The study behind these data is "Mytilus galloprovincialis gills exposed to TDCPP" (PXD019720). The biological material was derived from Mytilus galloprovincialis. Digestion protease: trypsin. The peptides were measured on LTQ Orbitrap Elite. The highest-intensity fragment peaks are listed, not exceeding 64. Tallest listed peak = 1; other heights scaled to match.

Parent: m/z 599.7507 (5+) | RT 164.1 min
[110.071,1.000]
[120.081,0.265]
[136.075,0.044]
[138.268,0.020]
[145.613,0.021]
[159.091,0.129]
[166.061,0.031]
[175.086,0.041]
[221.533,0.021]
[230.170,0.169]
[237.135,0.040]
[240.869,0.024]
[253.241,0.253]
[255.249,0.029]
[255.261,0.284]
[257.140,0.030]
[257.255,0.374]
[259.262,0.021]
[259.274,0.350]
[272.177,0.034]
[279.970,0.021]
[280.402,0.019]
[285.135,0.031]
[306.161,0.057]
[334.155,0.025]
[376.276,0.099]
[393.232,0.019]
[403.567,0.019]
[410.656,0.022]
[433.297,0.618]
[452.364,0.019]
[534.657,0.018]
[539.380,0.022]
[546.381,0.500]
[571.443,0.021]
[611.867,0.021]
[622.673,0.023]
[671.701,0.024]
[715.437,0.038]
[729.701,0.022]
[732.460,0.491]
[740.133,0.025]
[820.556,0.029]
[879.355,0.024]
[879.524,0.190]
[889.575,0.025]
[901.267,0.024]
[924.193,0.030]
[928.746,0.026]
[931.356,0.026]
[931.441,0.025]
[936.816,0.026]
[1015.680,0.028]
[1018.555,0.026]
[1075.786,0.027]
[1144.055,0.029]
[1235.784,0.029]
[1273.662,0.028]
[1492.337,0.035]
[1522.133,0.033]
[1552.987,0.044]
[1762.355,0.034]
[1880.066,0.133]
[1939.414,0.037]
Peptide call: (+229.16)-NK(+229.16)DSDK(+229.16)LLYDVHFWIGK(+229.16) 99%
PTMs: a TMT 6/10/11-plex tag on the N-terminus, a TMT 6/10/11-plex tag on K2, a TMT 6/10/11-plex tag on K6 and a TMT 6/10/11-plex tag on K17
Chemical formula: C129[13C]16H224N28[15N]4O35
Monoisotopic mass: 2993.7150 Da
Precursor error: +0.7 ppm
Bonds covered: 7 of 16
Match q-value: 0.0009
Taxon: Mytilus galloprovincialis
Measured neutral mass: 2993.717 Da
Order taken from the database: N1-D5, K6-D10, V11-H12
Peak annotations: y1 (376.276), y2 (433.297), y3 (546.381), y4 (732.460), y5 (879.524), b5 (1018.555), b10 (1880.066), y4-NH3 (715.437), internal VH (237.135), internal HF-CO (257.140), internal HF (285.135), internal FW-CO (306.161), internal FW (334.155), imm. H (110.071), imm. F (120.081), imm. Y (136.075), imm. W (159.091), tag ion (230.170)